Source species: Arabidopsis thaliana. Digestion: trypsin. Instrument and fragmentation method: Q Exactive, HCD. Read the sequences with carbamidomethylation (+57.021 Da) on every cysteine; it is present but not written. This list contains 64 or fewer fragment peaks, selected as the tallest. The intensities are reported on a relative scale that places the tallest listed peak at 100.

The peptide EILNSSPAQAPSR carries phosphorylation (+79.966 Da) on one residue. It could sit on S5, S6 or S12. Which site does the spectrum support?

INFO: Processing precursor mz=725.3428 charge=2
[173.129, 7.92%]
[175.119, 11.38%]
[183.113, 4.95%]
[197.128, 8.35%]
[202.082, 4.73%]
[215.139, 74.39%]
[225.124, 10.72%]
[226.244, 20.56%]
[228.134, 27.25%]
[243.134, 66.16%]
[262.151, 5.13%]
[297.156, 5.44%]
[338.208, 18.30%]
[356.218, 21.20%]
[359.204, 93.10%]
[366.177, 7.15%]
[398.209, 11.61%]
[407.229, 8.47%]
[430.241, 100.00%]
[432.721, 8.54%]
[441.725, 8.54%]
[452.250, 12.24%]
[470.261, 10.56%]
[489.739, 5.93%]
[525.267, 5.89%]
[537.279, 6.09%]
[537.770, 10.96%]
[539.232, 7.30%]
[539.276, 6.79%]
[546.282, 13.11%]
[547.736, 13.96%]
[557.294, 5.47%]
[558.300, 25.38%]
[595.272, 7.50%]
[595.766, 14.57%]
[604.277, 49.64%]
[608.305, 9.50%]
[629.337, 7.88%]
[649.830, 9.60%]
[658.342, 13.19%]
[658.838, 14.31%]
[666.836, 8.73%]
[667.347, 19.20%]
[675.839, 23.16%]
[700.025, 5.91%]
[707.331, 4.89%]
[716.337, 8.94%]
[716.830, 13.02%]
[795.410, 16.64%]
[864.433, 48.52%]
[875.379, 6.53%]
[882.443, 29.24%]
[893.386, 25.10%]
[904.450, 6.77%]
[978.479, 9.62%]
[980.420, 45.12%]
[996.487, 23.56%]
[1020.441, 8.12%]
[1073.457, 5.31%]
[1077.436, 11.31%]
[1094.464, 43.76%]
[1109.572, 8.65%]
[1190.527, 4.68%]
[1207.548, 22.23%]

site: S6 | peptide: EILNSS(+79.97)PAQAPSR. Compatible with b_5 at 557.294 and y_8 at 893.386: S6. Not compatible: S5. S6 accounts for y_3 at 359.204, y_4 at 430.241 and y_5 at 558.300, which S12 cannot do.

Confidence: 99%
Peak identities:
y_1	175.119
NS internal	202.082
a_2	215.139
b_2-H2O	225.124
LN internal	228.134
b_2	243.134
y_2	262.151
PAQ internal	297.156
b_3-H2O	338.208
b_3	356.218
y_3	359.204
y_8-H3PO4^2	398.209
y_4	430.241
y_9-H3PO4^2	441.725
b_4-H2O	452.250
b_4	470.261
y_10^2	547.736
b_5	557.294
y_5	558.300
y_11-H2O^2	595.272
y_11-NH3^2	595.766
y_11^2	604.277
y_6	629.337
precursor-H2O^2	716.337
precursor-NH3^2	716.830
y_8-H3PO4	795.410
y_8-H2O	875.379
y_9-H3PO4	882.443
y_8	893.386
y_9	980.420
y_10-H3PO4	996.487
b_9	1020.441
b_10-H2O	1073.457
y_10-NH3	1077.436
y_10	1094.464
y_11-H3PO4	1109.572
y_11-NH3	1190.527
y_11	1207.548